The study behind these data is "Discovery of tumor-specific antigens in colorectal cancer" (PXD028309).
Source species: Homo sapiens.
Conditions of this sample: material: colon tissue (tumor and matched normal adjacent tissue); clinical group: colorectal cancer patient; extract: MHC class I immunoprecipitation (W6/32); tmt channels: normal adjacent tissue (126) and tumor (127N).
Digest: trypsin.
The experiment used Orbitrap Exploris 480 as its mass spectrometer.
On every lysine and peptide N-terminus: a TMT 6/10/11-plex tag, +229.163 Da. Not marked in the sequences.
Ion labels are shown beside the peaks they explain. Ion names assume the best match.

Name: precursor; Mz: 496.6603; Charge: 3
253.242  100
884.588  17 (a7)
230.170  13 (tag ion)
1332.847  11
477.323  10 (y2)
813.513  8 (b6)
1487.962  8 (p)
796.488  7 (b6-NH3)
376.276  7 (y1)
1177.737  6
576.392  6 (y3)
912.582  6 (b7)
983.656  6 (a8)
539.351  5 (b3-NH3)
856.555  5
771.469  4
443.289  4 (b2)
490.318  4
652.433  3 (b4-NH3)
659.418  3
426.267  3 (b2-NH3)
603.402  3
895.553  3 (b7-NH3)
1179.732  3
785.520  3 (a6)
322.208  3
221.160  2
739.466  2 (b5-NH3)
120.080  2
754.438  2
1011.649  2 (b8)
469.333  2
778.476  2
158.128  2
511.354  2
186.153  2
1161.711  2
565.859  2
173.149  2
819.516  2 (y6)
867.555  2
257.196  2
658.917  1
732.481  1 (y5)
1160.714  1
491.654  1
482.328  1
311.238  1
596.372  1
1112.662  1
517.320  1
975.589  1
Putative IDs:
#1 GRILSGVVTK (almost certain)
Calculated monoisotopic mass: 1486.9601 Da | Mass error: -0.7 ppm | Intensity explained: 39% | Backbone bonds with an ion: 7 of 9 | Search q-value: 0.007 | Source protein: Small ribosomal subunit protein uS17 (RPS11, P62280) | Protein's organism: Homo sapiens | Order not shown by the fragments: G1-R2